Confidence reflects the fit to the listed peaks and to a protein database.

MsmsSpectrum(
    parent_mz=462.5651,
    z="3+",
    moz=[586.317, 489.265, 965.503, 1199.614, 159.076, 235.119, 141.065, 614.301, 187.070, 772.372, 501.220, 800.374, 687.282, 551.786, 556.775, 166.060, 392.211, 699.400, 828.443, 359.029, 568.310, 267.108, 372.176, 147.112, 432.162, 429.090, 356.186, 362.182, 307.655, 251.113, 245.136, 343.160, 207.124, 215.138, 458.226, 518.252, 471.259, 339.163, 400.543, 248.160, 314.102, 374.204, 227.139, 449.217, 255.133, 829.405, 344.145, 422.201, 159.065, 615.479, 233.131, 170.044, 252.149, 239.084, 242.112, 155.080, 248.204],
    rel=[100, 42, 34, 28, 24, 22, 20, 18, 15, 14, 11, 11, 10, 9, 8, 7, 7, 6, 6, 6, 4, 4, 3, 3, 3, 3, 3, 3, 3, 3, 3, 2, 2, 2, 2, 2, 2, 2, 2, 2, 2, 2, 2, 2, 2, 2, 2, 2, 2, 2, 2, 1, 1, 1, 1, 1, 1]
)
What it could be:
1. GEPHHELPPGSTK, 99%
PTMs: none
Chemical formula: C60H92N18O20
Calculated monoisotopic mass: 1384.6735 Da
Error: -0.0 ppm
Matched intensity: 83%
Bonds covered: 10 of 12
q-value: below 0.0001
Protein: Cellular tumor antigen p53 (TP53, P04637)
Position in protein: 293-305
Species: Homo sapiens
Observed mass: 1384.673 Da
Ion assignments: 586.317 [y6], 489.265 [y5], 965.503 [y9], 1199.614 [y11], 159.076 [a2], 235.119 [PH internal], 614.301 [PHHEL internal], 187.070 [b2], 772.372 [a7], 501.220 [EPHH internal], 800.374 [b7], 687.282 [b6], 551.786 [y10^2], 392.211 [y4], 699.400 [y7], 828.443 [y8], 568.310 [y6-H2O], 267.108 [HE internal], 372.176 [PHH internal], 147.112 [y1], 245.136 [y5^2], 343.160 [PGST internal], 207.124 [PH-CO internal], 471.259 [y5-H2O], 339.163 [PPGS internal], 400.543 [y11^3], 248.160 [y2], 374.204 [y4-H2O], 449.217 [b8^2], 344.145 [b6^2], 242.112 [PGS internal], 155.080 [PG internal]

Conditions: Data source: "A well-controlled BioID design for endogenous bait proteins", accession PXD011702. The sample was taken from Homo sapiens. HCT116 cells, doxorubicin 1 µM and biotin 50 µM for 24 h, RIPA lysis, streptavidin bead enrichment of biotinylated proteins, on-bead trypsin digestion, label-free LC-MS/MS on Q Exactive (HCD). Experimental condition: strain: HCT116; material: cells; treatment: doxorubicin and biotin; dose: doxorubicin 1 µM; biotin 50 µM; time: 24 h; medium: McCoy's 5A with dialyzed FBS; extract: streptavidin enrichment of biotinylated proteins. Cleavage enzyme: trypsin. Mass spectrometer: Q Exactive. Fragment m/z values are singly charged equivalents where a charge could be assigned, and as recorded otherwise.